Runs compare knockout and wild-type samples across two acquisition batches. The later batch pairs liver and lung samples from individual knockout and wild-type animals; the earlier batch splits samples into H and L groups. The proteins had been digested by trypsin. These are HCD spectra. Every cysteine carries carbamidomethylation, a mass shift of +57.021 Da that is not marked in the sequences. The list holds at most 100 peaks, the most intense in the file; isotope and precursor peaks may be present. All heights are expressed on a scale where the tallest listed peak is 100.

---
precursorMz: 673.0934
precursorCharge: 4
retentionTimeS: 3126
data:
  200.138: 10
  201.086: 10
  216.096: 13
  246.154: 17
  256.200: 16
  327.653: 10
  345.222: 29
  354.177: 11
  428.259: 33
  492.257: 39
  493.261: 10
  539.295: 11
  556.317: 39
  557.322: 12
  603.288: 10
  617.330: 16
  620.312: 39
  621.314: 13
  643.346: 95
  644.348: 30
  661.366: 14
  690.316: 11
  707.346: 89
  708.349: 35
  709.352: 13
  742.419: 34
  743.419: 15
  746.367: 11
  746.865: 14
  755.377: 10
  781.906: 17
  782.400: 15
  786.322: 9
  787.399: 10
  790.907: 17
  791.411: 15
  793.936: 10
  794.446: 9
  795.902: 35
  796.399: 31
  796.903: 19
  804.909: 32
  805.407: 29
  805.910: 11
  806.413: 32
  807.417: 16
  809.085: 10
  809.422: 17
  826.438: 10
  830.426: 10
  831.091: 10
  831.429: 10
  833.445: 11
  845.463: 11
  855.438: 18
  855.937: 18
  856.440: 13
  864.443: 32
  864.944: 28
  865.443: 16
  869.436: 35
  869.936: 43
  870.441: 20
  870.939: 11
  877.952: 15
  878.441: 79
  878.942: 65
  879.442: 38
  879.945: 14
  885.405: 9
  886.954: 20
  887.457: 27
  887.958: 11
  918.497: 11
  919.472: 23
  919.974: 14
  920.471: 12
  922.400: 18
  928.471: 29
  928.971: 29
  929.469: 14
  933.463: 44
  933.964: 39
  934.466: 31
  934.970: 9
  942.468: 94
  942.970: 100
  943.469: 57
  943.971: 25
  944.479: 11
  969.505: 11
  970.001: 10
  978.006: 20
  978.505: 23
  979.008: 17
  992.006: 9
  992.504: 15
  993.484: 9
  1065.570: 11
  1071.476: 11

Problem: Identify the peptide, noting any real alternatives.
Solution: EAFDRSFSVNLRSVFQVSQM(+15.99)VAR
Posterior probability: 99%
Other contenders: none in contention

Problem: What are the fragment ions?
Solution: b2 201.086, internal SQ 216.096, y2 246.154, y3 345.222, y6 2+ 354.177, y4-CH4SO 428.259, y4 492.257, y4 iso1 493.261, y5-CH4SO 556.317, y5-CH4SO iso1 557.322, y5-NH3 603.288, y5 620.312, y5 iso1 621.314, y6-CH4SO 643.346, y6-CH4SO iso1 644.348, y6-NH3 690.316, y6 707.346, y6 iso1 708.349, y6 iso2 709.352, y7-CH4SO 742.419, y7-CH4SO iso1 743.419, b13-H2O 2+ 746.367, b13-NH3 2+ 746.865, b13 2+ 755.377, b14-H2O 2+ 795.902, b14-H2O 2+ iso1 796.399, b14-H2O 2+ iso2 796.903, b14 2+ 804.909, b14 2+ iso1 805.407, b14 2+ iso2 805.910, y7 806.413, y7 iso1 807.417, y21 3+ 830.426, b15-H2O 2+ 869.436, b15-NH3 2+ 869.936, b15-NH3 2+ iso1 870.441, b15-NH3 2+ iso2 870.939, b15 2+ 878.441, b15 2+ iso1 878.942, b15 2+ iso2 879.442, b15 2+ iso3 879.945, b8-H2O 922.400, b16-H2O 2+ 933.463, b16-H2O 2+ iso1 933.964, b16-H2O 2+ iso2 934.466, b16-H2O 2+ iso3 934.970, b16 2+ 942.468, b16 2+ iso1 942.970, b16 2+ iso2 943.469, b16 2+ iso3 943.971, b17 2+ 992.006, b17 2+ iso1 992.504